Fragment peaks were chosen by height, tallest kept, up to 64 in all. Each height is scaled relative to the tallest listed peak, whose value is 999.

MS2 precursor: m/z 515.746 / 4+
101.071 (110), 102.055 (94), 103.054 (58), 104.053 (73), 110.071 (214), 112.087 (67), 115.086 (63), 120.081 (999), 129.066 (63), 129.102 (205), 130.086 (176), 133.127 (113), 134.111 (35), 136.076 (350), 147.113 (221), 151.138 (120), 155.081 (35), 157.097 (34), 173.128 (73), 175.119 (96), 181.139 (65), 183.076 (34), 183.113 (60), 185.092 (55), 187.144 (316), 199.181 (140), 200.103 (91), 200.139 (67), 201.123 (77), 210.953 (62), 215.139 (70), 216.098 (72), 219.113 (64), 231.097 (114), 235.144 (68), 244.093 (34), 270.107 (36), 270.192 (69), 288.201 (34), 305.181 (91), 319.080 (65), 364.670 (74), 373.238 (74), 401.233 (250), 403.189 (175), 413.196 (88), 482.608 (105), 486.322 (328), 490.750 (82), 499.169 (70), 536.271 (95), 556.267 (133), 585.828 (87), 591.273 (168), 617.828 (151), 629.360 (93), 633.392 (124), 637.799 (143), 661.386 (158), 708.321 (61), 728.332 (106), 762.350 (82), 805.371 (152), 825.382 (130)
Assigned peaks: 147.113 y1+ +K | 305.181 y3+ +SA | 591.273 y6+ +GND | 728.332 y7+ +H | 364.670 y7++ | 825.382 y8+ +P | 413.196 y8++ | 270.192 b2+ +RI | 401.233 b3+ +M | 201.123 b3++ | 661.386 b5+ +LF | 129.102 y1-H2O+ | 130.086 y1-NH3+ | 200.139 y2-H2O+ | 373.238 a3+ | 633.392 a5+ | 216.098 int(TN) | 244.093 int(NE) | 102.055 immonium E | 104.053 immonium M | 110.071 immonium H | 112.087 immonium R-NH3 | 120.081 immonium F
Rank 1: RIMLFTNEDNPHGNDSAK isolated at M+1
Estimated confidence: fairly confident, 85%
Modified residues: none
Molecular formula: C86H135N27O30S
Matched intensity: 46%
Bonds covered: 8 of 17
Observed mass: 2058.955 Da (M+1 peak)
Residues whose order the peaks leave open: R1-I2, L4-F5, T6-N10, G13-D15, S16-A17

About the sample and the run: Derived from Homo sapiens. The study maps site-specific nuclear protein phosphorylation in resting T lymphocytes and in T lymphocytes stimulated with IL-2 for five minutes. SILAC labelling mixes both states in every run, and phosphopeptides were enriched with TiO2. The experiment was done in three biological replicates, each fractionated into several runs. Sample details: material: T lymphocyte nuclei; extract: TiO2 phosphopeptide enrichment; silac mix: resting vs IL-2 stimulated 5 min. Digestion: trypsin. Precursor fragmentation: HCD.